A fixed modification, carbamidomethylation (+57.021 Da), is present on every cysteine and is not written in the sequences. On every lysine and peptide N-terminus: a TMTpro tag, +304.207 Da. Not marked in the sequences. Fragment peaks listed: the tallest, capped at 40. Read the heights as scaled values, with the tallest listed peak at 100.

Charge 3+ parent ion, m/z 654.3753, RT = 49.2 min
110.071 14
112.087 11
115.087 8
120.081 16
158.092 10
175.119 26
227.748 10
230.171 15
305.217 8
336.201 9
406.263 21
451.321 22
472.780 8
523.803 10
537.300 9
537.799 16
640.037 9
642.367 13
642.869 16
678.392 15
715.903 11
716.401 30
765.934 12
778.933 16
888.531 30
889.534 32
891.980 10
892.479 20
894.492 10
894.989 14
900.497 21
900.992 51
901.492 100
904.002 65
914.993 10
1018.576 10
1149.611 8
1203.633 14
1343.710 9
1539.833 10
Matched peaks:
y1+ +R: 175.119
y6+: 678.392
y8+ +PI: 888.531
y11+ +GEE: 1203.633
b1+ +T: 406.263
b6++: 472.780
b7++ +E: 537.300
b9++ +PI: 642.367
b10++ +F: 715.903
y1-NH3+: 158.092
imm. R-NH3: 112.087
imm. F: 120.081
whole tag: 305.217
b9++ isotope: 642.869
y8+ isotope: 889.534
Sequences that fit: {"TPVRGEEPIFVVTGR": "99%"}
Mods: only the fixed ones
Mass error: -1.3 ppm
Explained intensity: 32%
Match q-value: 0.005
Source protein: RNA-binding E3 ubiquitin-protein ligase MEX3C (MEX3C, Q5U5Q3)
Protein positions: 268-282
Measured neutral mass: 1960.104 Da

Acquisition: Taxon: Homo sapiens. The sample: material: cells. Digest: trypsin. Frag. method: HCD.